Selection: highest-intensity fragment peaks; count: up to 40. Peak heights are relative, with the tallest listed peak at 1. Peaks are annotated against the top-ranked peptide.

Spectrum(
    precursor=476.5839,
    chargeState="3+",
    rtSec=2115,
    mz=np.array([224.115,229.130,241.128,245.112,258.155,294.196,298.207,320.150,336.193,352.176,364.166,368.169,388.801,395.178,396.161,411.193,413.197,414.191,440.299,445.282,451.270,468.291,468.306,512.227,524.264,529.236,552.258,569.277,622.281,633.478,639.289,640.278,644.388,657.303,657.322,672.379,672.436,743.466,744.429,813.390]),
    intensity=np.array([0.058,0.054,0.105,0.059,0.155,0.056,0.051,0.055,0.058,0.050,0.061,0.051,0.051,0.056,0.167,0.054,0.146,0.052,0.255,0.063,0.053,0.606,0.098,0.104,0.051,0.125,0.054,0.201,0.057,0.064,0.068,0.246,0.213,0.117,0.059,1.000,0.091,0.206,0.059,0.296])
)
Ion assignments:
245.112: y2 +PE
529.236: y4 +FH
813.390: y7 +GVQ
258.155: b2 +TR
468.291: b4 +PI
672.379: b6 +FG
639.289: y5-H2O
320.150: y5-H2O 2+
241.128: b2-NH3
440.299: a4
644.388: a6
Sequence: TRPIFGVQFHPE
P(correct): 99%
Modified residues: none
Chemical formula: C67H98N18O17
Monoisotopic mass: 1426.7357 Da
Error: -4.1 ppm
Bond coverage: 6 of 11
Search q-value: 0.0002
From protein: Anthranilate synthase component II/para-aminobenzoate synthase glutamine amidotransferase component II (CCNA_01974, A0A0H3C7W3)
Protein positions: 159-170
Species: Caulobacter vibrioides
Observed mass: 1426.730 Da
Cleavage: one end was not made by the enzyme

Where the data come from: Taxon: Caulobacter vibrioides NA1000. The peptides result from digestion with trypsin. Spectra were acquired on timsTOF Pro.